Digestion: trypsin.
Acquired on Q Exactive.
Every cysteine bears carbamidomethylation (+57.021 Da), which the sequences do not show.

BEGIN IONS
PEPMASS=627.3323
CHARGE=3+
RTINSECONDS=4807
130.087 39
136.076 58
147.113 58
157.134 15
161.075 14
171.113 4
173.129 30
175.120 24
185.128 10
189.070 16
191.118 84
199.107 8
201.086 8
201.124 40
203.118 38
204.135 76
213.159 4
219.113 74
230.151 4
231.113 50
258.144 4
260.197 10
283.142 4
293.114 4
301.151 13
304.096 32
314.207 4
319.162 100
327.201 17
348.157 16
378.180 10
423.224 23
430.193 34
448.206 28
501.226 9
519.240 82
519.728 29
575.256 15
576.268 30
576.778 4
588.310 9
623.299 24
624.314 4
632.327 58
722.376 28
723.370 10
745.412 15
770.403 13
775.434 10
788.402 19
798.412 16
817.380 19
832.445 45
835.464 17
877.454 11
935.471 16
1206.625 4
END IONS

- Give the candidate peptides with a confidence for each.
  FAEPTKNFLSLLAEN(deam)GK 99%

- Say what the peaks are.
  y1 147.113, y2 204.135, y3 319.162, y4 448.206, y5 519.240, y6 632.327, y7 745.412, y8 832.445, b2 219.113, b3 348.157, b7 788.402, b8 935.471, y1-NH3 130.087, y3-H2O 301.151, y4-H2O 430.193, y5-H2O 501.226, a2 191.118, int LA-CO 157.134, int PT-CO 171.113, int LS-CO 173.129, int LA 185.128, int PT 199.107, int AE 201.086, int LS 201.124, int TK 230.151, int LSL 314.207, int PTK 327.201